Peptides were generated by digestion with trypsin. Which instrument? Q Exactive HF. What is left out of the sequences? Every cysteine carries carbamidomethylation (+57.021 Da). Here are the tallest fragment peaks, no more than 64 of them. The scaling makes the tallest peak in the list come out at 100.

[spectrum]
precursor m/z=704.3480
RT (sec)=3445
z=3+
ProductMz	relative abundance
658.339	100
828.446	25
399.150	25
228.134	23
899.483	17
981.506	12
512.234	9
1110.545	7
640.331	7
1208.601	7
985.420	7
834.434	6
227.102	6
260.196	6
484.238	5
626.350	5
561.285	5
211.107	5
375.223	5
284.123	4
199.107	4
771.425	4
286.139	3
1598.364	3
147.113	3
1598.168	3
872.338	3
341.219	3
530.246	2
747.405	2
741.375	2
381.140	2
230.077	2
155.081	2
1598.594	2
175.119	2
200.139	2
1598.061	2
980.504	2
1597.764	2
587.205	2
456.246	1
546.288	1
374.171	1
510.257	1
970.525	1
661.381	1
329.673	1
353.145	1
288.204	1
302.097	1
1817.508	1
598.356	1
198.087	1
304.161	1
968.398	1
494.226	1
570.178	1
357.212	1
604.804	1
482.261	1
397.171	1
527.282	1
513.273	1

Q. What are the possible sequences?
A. VQIDGLDNDGNAAGIPGEDLK - firm

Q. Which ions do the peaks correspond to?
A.
| m/z | ion |
|---|---|
| 147.113 | y1 |
| 155.081 | PG internal |
| 200.139 | a2 |
| 211.107 | b2-NH3 |
| 228.134 | b2 |
| 230.077 | DN internal |
| 260.196 | y2 |
| 284.123 | PGE internal |
| 286.139 | IDG internal |
| 302.097 | GED internal |
| 329.673 | y6^2 |
| 341.219 | b3 |
| 357.212 | y3-H2O |
| 375.223 | y3 |
| 399.150 | PGED internal |
| 456.246 | b4 |
| 512.234 | PGEDL internal |
| 561.285 | y5 |
| 598.356 | a6 |
| 626.350 | b6 |
| 640.331 | y6-H2O |
| 658.339 | y6 |
| 741.375 | b7 |
| 771.425 | y7 |
| 828.446 | y8 |
| 899.483 | y9 |
| 970.525 | y10 |